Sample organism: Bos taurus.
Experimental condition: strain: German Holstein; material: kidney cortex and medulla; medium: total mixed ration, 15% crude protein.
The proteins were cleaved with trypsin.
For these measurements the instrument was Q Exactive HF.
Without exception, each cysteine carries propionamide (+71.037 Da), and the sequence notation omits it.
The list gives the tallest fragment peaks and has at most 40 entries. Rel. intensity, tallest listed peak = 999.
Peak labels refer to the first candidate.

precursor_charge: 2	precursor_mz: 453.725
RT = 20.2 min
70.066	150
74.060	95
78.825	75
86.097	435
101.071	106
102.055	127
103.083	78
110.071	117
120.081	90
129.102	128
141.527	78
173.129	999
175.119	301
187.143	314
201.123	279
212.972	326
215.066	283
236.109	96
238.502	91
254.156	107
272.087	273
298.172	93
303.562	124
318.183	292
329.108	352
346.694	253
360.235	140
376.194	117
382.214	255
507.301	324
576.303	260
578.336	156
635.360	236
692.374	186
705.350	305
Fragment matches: y1 +R at 175.119; y3 +GK at 360.235; y4 +F at 507.301; y4++ at 254.156; y5 +A at 578.336; y6 +G at 635.360; y6++ at 318.183; y7 +G at 692.374; y7++ at 346.694; y8++ +A at 382.214; b2 +(+27.99)-DA at 215.066; b3 +G at 272.087; b4 +G at 329.108; Imm-F at 120.081
Assignment: (+27.99)-DAGGAFGKR
Probability: 90%
Close rivals: -
Mods: formylation on the N-terminus
Formula: C38H59N13O13
Monoisotopic mass: 905.4355 Da
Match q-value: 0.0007
Species: Bos taurus
Neutral mass: 905.435 Da